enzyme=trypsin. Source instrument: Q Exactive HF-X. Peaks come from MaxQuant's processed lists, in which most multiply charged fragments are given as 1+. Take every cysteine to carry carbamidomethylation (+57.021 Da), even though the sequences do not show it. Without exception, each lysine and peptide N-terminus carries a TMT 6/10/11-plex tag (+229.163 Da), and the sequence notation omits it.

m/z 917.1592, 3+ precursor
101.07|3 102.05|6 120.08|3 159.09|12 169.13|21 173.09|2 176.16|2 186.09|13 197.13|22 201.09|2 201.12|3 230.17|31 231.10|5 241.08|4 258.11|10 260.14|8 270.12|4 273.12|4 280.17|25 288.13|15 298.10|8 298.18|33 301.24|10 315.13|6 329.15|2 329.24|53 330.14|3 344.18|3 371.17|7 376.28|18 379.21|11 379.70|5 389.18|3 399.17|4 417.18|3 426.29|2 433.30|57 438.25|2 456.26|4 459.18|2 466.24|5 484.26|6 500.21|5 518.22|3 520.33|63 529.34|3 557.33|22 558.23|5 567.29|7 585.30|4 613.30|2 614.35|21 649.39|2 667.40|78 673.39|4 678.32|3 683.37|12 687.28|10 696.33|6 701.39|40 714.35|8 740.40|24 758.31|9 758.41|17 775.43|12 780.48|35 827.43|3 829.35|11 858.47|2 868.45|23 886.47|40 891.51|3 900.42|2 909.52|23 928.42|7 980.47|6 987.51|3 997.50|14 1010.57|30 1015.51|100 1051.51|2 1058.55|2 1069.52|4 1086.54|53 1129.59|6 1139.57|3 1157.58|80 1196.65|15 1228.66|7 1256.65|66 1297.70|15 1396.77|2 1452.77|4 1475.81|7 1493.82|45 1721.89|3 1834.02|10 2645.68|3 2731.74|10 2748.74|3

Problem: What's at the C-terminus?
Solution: K, lysine.

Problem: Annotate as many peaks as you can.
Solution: imm(Q) (101.07) | imm(E) (102.05) | imm(F) (120.08) | imm(W) (159.09) | internal-VP-CO (169.13) | internal-EA-CO (173.09) | internal-GQ (186.09) | internal-VP (197.13) | internal-EA (201.09) | internal-VT (201.12) | tag ion (230.17) | internal-TE (231.10) | internal-QE (258.11) | internal-TW-CO (260.14) | internal-TW-H2O (270.12) | internal-SGQ (273.12) | internal-PVT-H2O (280.17) | internal-TW (288.13) | internal-PVT (298.18) | a1 (301.24) | internal-GQE (315.13) | internal-QEA (329.15) | b1 (329.24) | internal-GSGQ (330.14) | internal-TEI (344.18) | internal-TWT-H2O (371.17) | y1 (376.28) | internal-TWT (389.18) | internal-WTE-H2O (399.17) | internal-WTE (417.18) | b2 (426.29) | y2 (433.30) | internal-PVTW (484.26) | internal-TWTE (518.22) | y3 (520.33) | a3 (529.34) | b3 (557.33) | internal-PMGSGQ (558.23) | internal-PVTWT (585.30) | b4 (614.35) | y4-H2O (649.39) | y4 (667.40) | a5 (673.39) | b5-H2O (683.37) | b5 (701.39) | internal-PVTWTE (714.35) | b6-H2O (740.40) | b6 (758.41) | y5 (780.48) | a7 (858.47) | b7-H2O (868.45) | b7 (886.47) | y6-H2O (891.51) | y6 (909.52) | a8 (987.51) | b8-H2O (997.50) | y7 (1010.57) | b8 (1015.51) | a9 (1058.55) | b9-NH3 (1069.52) | b9 (1086.54) | a10 (1129.59) | b10-H2O (1139.57) | b10 (1157.58) | y8 (1196.65) | a11 (1228.66) | b11 (1256.65) | y9 (1297.70) | y10 (1396.77) | b13 (1452.77) | y11-H2O (1475.81) | y11 (1493.82) | b15-H2O (1721.89)

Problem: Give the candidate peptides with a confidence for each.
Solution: VPMGSGQEAAVPVTWTEIFSGK 0.99